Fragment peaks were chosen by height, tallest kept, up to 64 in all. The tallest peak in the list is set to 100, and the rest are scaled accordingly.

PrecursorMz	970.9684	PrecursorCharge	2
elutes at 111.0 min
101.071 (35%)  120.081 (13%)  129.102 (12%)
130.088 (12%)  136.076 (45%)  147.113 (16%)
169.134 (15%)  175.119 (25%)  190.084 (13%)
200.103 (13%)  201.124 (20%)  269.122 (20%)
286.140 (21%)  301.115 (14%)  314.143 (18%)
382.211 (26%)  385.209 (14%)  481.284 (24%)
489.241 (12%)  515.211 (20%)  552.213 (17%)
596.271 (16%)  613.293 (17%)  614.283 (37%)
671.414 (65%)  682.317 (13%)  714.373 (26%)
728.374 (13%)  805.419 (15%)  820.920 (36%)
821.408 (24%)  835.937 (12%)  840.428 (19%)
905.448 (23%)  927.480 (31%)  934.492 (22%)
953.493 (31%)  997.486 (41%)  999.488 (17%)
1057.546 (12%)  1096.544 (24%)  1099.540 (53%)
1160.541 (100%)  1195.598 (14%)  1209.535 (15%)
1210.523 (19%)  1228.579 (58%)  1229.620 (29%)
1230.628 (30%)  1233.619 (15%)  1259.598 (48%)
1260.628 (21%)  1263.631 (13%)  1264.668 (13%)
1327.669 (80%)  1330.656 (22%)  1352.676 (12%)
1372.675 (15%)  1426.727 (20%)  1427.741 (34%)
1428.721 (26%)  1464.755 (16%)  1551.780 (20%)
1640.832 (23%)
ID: DGQPGNLVYFM(ox)TIENAR
Posterior probability: 90%
Elemental formula: C84H129N23O28S; Calculated monoisotopic mass: 1939.9098 Da; Error: +6.4 ppm; Share of listed intensity explained: 32%; Cleavages seen: 7 of 16; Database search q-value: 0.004; Precursor neutral mass: 1939.922 Da; Order not shown by the fragments: D1-Q3, P4-N6, F10-I13, E14-A16
Ions assigned:
101.071  Q immonium
120.081  F immonium
136.076  Y immonium
175.119  y_1
269.122  internal PGN
301.115  b_3
382.211  internal PGNL
489.241  y_4
552.213  b_6-NH3
682.317  b_7
820.920  y_14++
997.486  y_8
1096.544  y_9-CH4SO
1160.541  y_9
1259.598  y_10
1372.675  y_11
1640.832  y_14

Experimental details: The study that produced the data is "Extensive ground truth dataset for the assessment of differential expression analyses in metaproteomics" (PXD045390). Proteolysis: trypsin. The mass spectrometer used was Orbitrap Exploris 480, with HCD as the fragmentation method.